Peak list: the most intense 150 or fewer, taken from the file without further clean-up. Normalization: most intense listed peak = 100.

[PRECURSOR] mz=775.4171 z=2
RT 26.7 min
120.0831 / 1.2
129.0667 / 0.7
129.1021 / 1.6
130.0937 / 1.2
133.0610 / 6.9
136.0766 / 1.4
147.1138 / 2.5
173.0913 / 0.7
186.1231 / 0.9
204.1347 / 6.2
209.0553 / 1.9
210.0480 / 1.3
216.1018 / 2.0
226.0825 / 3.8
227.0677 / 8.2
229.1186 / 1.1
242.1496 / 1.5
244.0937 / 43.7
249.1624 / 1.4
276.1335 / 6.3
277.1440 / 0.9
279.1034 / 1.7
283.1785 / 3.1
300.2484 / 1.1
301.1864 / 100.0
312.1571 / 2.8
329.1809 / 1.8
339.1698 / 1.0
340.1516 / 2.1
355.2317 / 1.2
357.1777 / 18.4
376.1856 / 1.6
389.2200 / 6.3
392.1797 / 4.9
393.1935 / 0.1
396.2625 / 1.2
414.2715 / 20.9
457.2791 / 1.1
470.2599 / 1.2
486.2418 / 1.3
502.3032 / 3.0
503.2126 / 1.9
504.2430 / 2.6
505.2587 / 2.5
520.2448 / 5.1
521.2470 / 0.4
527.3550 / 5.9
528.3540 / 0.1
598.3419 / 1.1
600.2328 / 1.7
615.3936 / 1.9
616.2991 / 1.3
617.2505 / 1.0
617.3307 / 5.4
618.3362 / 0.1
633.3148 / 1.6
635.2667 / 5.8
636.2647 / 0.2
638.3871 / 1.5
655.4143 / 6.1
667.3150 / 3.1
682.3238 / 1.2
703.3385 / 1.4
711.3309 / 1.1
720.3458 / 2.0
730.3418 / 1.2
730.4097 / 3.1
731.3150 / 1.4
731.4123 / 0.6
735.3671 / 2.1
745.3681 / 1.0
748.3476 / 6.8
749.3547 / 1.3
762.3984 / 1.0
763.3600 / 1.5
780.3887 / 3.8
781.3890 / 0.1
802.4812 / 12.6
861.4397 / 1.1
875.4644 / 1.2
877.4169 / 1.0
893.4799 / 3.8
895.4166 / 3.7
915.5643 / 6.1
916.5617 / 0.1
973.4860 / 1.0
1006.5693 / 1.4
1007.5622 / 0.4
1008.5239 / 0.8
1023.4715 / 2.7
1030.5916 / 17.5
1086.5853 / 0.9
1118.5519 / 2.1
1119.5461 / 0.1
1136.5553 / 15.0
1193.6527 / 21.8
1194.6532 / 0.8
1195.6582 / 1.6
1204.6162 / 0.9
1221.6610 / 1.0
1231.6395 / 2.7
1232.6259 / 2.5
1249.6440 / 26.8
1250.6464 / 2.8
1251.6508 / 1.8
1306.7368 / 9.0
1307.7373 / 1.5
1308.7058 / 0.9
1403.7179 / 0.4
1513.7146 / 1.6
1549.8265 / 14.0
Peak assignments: 120.0831 = imm F, 129.1021 = y1-H2O, 136.0766 = imm Y, 147.1138 = y1, 186.1231 = y2-H2O, 204.1347 = y2, 216.1018 = a2, 226.0825 = b2-H2O, 227.0677 = b2-NH3, 229.1186 = internal DI, 242.1496 = internal QI, 244.0937 = b2, 276.1335 = internal FQ, 283.1785 = y3-H2O, 301.1864 = y3, 329.1809 = a3, 339.1698 = b3-H2O, 340.1516 = b3-NH3, 355.2317 = internal QLL, 357.1777 = b3, 376.1856 = internal DIF, 389.2200 = internal IFQ, 392.1797 = internal IYD, 396.2625 = y4-H2O, 414.2715 = y4, 502.3032 = internal IFQL, 503.2126 = b4-NH3, 504.2430 = internal DIFQ, 520.2448 = b4, 521.2470 = b4 iso1, 527.3550 = y5, 528.3540 = y5 iso1, 617.2505 = b5-H2O, 635.2667 = b5, 636.2647 = b5 iso1, 638.3871 = y6-NH3, 655.4143 = y6, 730.3418 = b6-H2O, 731.3150 = b6-NH3, 748.3476 = b6, 749.3547 = b6 iso1, 802.4812 = y7, 877.4169 = b7-H2O, 895.4166 = b7, 915.5643 = y8, 916.5617 = y8 iso1, 1023.4715 = b8, 1030.5916 = y9, 1118.5519 = b9-H2O, 1119.5461 = b9-H2O iso1, 1136.5553 = b9, 1193.6527 = y10, 1194.6532 = y10 iso1, 1231.6395 = b10-H2O, 1232.6259 = b10-NH3, 1249.6440 = b10, 1250.6464 = b10 iso1, 1251.6508 = b10 iso2, 1306.7368 = y11, 1307.7373 = y11 iso1, 1403.7179 = b12, 1549.8265 = precursor
Best match: DQIYDIFQLLPGK
How sure: almost certain
Could also be: nothing close
Calculated monoisotopic mass: 1548.8188 Da; Bonds covered: 11 of 12; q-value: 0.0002; Order taken from the database: D1-Q2

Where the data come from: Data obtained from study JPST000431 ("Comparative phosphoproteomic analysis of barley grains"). The sample: organism: Hordeum vulgare; material: seed embryo; extract: phosphopeptide enrichment (HAMMOC). Digestion: trypsin. These spectra were measured on TripleTOF 5600.